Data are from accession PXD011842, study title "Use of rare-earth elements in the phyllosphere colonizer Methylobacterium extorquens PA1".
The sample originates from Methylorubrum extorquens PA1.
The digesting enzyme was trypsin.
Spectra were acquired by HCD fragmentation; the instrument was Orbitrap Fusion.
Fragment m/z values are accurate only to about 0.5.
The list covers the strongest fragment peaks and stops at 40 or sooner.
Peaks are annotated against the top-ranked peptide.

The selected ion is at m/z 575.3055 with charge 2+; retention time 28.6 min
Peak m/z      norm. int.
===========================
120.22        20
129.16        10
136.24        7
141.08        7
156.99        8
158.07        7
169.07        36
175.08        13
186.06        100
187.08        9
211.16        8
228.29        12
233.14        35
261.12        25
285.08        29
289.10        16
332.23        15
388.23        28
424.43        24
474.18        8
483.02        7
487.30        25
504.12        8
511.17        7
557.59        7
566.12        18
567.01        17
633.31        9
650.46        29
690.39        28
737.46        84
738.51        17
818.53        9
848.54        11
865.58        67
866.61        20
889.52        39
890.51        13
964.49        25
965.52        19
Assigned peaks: 186.06 (b2), 737.46 (y6), 865.58 (y7), 169.07 (b2-NH3), 650.46 (y5), 285.08 (b3), 388.23 (y3), 964.49 (y8), 487.30 (y4), 424.43 (y7-H2O++), 866.61 (y7 M+1), 965.52 (y8 M+1), 566.12 (precursor-H2O++), 738.51 (y6 M+1), 289.10 (y2), 175.08 (y1), 633.31 (y5-NH3), 156.99 (y1-H2O), 136.24 (immonium Y)
Plausible peptides:
* GQVQSYVVNR, firm, 99%
Mods: none | Molecular formula: C49H80N16O16 | Theoretical neutral mass: 1148.5938 Da | Mass error: +2.3 ppm | Bonds covered: 8 of 9 | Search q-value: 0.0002 | From protein: Uncharacterized protein (KEC54_02605, A0AAX3WG69) | Position in protein: 39-48 | Organism: Methylorubrum extorquens | Neutral mass: 1148.596 Da | Order not shown by the fragments: G1-Q2